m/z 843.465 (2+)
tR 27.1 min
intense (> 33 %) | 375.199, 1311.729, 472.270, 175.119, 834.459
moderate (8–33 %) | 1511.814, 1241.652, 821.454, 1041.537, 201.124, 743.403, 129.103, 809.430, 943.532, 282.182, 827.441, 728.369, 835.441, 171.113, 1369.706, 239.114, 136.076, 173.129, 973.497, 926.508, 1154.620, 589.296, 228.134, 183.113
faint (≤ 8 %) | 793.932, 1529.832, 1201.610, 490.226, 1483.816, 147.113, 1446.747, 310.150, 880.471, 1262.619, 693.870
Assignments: y1 +R = 175.12; y3 +AE = 375.20; y4 +D = 490.23; y5 +V = 589.30; y8 +VVR = 943.53; y8++ = 472.27; y12++ = 693.87; y14++ +TV = 793.93; b2 +VT = 201.12; b12 = 1311.73; b14 +AE = 1511.81; y6-NH3 = 728.37; y7-NH3 = 827.44; y8-NH3 = 926.51; y9-NH3 = 1041.54; y10-NH3 = 1154.62; y11-NH3 = 1241.65; y12-NH3 = 1369.71; b2-H2O = 183.11; b3-H2O = 282.18; a2 = 173.13; a14 = 1483.82; prec-H2O++ = 834.46; internal-VQ = 228.13
Likeliest peptide: VTVQSLDVVRVDAER
Certainty: near certain, 99%
Formula: C71H124N22O25; Bonds covered: 8 of 14; Neutral mass: 1684.915 Da; Residues whose order the peaks leave open: Q4-D7, V8-R10, A13-E14

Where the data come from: The digesting enzyme was trypsin. Spectra were acquired by HCD fragmentation; the instrument was Q Exactive HF.